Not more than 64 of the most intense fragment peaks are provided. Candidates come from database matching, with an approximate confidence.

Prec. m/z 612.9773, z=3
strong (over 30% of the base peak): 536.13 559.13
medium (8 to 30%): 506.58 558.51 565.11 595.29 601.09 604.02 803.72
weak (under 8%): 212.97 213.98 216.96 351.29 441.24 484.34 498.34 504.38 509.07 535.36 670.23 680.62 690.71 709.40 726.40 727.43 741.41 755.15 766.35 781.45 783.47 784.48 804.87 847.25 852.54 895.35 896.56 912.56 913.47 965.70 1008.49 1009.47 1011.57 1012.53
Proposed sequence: GSSPESYIHGIAESQLR[+6.0201] (confidence 65%)
Matched peaks: 559.13 is y15-H2O 3+, 536.13 is y14 3+, 803.72 is y14 2+, 847.25 is y15 2+, 690.71 is y12 2+, 755.15 is y13 2+, 709.40 is y6

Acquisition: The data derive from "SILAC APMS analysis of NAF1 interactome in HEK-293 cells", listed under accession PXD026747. The sample comes from Homo sapiens. Experimental condition: strain: Flp-In T-REx 293; material: cells; time: 3 h induction. The peptides come from proteins digested with trypsin. Acquisition instrument: LTQ Orbitrap Elite. Fragments were measured at unit resolution, so match them within 0.5 m/z.